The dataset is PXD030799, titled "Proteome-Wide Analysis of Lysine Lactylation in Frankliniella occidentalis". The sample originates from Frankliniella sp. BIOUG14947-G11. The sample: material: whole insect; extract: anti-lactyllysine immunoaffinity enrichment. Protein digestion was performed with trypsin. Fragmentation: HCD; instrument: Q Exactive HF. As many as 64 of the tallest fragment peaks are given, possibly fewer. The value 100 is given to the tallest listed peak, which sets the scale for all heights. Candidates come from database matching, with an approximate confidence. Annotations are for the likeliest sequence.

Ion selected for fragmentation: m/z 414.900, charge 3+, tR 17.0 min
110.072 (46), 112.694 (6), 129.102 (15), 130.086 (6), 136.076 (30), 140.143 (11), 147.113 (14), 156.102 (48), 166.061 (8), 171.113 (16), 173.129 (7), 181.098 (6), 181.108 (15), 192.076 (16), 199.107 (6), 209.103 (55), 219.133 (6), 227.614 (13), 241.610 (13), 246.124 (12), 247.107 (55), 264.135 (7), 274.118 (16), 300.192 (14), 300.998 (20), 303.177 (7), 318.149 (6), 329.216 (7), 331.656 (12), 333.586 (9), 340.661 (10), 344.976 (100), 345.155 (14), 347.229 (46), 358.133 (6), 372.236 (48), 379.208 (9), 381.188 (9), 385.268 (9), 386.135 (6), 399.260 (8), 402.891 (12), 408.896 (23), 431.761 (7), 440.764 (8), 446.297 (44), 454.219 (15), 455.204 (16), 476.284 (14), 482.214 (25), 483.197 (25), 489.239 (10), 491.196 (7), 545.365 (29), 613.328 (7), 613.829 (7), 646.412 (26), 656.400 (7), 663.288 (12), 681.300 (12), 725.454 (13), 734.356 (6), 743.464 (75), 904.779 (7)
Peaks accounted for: 743.464 y6; 209.103 int AH; 372.236 y6²⁺; 347.229 y2; 110.072 imm(H); 446.297 y3; 136.076 imm(Y); 545.365 y4; 646.412 y5; 483.197 b4-NH3; 482.214 b4-H2O; 408.896 prec-H2O³⁺; 171.113 int PT-CO; 274.118 b2-H2O; 129.102 y1-H2O; 181.108 int AH-CO; 476.284 y8²⁺; 147.113 y1; 345.155 b3-H2O; 300.192 int VK(lac); 241.610 b4-H2O²⁺; 725.454 y6-H2O; 681.300 b6-NH3; 340.661 b6-H2O²⁺; 399.260 int VVK(lac); 440.764 y7²⁺; 264.135 a2; 431.761 y7-H2O²⁺; 329.216 y2-H2O; 130.086 y1-NH3; 199.107 int PT; 181.098 int PT-H2O
ID: QYAHPTVVK(lac)K (prob. 90%)
Modifications: lactylation on K9
Calculated monoisotopic mass: 1241.6768 Da
Bond coverage: 8 of 9
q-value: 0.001
Precursor neutral mass: 1241.678 Da